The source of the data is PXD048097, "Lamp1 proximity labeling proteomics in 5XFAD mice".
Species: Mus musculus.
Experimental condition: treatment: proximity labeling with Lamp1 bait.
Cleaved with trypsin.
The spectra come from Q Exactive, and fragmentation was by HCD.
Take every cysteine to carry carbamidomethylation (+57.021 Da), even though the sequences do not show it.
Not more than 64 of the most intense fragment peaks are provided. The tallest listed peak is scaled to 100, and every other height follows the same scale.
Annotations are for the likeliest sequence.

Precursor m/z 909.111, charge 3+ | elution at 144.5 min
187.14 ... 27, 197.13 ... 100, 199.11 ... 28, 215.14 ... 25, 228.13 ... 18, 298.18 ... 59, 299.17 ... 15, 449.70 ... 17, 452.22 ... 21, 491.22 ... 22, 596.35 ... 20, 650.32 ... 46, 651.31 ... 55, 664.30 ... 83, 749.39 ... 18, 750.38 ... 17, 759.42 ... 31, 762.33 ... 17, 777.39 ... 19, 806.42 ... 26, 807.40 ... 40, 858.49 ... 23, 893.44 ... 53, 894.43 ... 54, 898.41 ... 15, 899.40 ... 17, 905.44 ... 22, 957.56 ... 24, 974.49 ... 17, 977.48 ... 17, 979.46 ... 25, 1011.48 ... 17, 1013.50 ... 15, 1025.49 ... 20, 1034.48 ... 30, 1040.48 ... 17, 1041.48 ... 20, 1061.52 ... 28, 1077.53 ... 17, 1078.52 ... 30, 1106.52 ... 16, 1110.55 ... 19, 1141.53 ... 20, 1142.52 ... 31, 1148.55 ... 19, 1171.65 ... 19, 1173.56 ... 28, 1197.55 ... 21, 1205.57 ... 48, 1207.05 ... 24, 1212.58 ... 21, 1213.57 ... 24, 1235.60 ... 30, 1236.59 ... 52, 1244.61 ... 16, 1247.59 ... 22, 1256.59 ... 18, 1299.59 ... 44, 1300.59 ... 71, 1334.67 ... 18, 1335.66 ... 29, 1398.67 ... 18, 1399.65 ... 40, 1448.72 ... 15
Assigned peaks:
mz,ion
650.32,y5
749.39,y6
806.42,y7
893.44,y8
1040.48,y9
1141.53,y10
1212.58,y11
1299.59,y12
1398.67,y13
1106.52,y20++
1205.57,y22++
215.14,b2
1077.53,y10-CH4SO
1235.60,y12-CH4SO
1334.67,y13-CH4SO
1247.59,y23-NH3++
197.13,b2-H2O
298.18,b3-H2O
1197.55,b11-NH3
187.14,a2
1041.48,y9 isotope
1335.66,y13-CH4SO isotope
Call: LTTPTYGDLN(deam)HLVSATM(ox)SGVTTCLR
Posterior probability: 90%
PTMs: deamidation on N10 and oxidation on M17
Chemical formula: C115H189N31O41S2
Monoisotopic mass: 2724.3099 Da
Share of listed intensity explained: 38%
Backbone bonds with an ion: 12 of 24
Measured neutral mass: 2724.311 Da
Order not fixed by the main ion series: L1-T2, P4-T5, Y6-L12, T21-R25